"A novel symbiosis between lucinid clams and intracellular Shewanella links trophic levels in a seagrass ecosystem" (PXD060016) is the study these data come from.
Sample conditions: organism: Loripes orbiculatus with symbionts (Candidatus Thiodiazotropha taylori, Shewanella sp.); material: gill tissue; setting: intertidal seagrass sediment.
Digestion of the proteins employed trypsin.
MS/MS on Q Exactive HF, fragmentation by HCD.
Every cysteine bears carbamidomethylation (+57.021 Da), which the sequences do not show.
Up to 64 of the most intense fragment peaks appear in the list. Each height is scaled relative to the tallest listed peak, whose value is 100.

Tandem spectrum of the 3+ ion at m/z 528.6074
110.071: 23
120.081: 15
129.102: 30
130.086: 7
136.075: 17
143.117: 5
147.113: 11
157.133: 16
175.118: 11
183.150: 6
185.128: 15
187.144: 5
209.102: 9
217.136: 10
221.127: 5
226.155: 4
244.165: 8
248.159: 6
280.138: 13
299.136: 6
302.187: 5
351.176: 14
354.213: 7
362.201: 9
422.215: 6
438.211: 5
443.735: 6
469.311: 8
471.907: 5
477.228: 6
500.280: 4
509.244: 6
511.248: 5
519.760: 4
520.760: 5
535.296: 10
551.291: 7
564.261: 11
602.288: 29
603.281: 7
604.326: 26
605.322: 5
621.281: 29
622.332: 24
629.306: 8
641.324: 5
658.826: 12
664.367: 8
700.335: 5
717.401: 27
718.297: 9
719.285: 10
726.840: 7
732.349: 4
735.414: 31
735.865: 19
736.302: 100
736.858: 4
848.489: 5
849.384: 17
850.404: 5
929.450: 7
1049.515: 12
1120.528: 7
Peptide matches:
- LAAAHASLLN(deam)GSDNTK | confident, 99%
Precursor mass error: +3.3 ppm
Matched intensity: 67%
Bonds covered: 14 of 15
Protein match: Pyruvate, phosphate dikinase (ppdK, A0A9E4P7Z8)
Location: 911-926
Observed mass: 1582.800 Da
Fragment assignments: 110.071 = Imm-H | 129.102 = y1-H2O+ | 130.086 = y1-NH3+ | 147.113 = y1+ | 157.133 = a2+ | 185.128 = b2+ | 209.102 = int AH | 248.159 = y2+ | 280.138 = int AAH | 351.176 = int AAAH | 362.201 = y3+ | 477.228 = y4+ | 535.296 = b6+ | 564.261 = y5+ | 603.281 = y6-H2O+ | 604.326 = b7-H2O+ | 621.281 = y6+ | 622.332 = b7+ | 629.306 = y12++ | 700.335 = y14++ | 717.401 = b8-H2O+ | 718.297 = y7-H2O+ | 719.285 = y7-NH3+ | 735.414 = b8+ | 735.865 = y15++ | 736.302 = y7+ | 848.489 = b9+ | 849.384 = y8+ | 1049.515 = y10+ | 1120.528 = y11+